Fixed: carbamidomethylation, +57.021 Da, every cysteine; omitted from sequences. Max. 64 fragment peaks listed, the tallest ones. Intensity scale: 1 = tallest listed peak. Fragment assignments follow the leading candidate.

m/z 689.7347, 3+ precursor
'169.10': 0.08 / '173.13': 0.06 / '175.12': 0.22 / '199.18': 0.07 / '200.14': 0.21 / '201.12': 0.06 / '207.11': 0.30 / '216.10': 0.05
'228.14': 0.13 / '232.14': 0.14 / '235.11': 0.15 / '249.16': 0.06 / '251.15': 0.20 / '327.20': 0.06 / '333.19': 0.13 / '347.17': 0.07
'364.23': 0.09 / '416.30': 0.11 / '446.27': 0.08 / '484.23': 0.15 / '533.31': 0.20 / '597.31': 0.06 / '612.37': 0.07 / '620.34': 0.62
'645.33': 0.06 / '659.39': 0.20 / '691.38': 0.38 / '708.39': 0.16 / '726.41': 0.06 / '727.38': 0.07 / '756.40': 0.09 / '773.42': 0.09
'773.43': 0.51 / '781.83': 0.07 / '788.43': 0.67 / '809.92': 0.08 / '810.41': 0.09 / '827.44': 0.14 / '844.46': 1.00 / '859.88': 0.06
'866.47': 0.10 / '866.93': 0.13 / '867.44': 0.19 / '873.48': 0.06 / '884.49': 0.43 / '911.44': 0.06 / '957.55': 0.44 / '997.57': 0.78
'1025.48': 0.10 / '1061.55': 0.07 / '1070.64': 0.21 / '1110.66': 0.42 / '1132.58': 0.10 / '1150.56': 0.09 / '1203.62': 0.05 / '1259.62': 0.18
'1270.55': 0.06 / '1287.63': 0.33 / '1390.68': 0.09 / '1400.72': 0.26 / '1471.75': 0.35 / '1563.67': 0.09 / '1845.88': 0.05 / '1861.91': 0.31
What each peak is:
  175.12 y1
  200.14 y3-NH3++
  216.10 internal NT
  228.14 internal IN
  416.30 y3
  612.37 b5
  659.39 y6
  756.40 y7-NH3
  773.43 y7
  827.44 y8-NH3
  844.46 y8
  866.47 b8-H2O
  884.49 b8
  957.55 y9
  997.57 b9
  1070.64 y10
  1110.66 b10
Peptide call: KIQEINTGILIANGADLKR (confidence 99%)
Modified residues: none
Formula: C90H159N27O28
Monoisotopic mass: 2066.1848 Da
Bonds covered: 9 of 18
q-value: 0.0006
Protein's organism: Enterobacter cloacae
Measured neutral mass: 2066.182 Da
Order taken from the database: K1-I5, N6-G8, G14-D16, L17-K18

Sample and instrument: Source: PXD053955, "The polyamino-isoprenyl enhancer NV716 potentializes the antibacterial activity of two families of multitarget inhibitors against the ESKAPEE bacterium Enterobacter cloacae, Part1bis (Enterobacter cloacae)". Sample organism: Enterobacter cloacae. The sample: strain: ATCC 23355; material: cell lysate; extract: streptavidin enrichment of click-labelled proteins. Enzyme used for proteolysis: trypsin. Spectrometer: Q Exactive Plus. Fragments with a clear isotope pattern were recalculated as singly charged ions.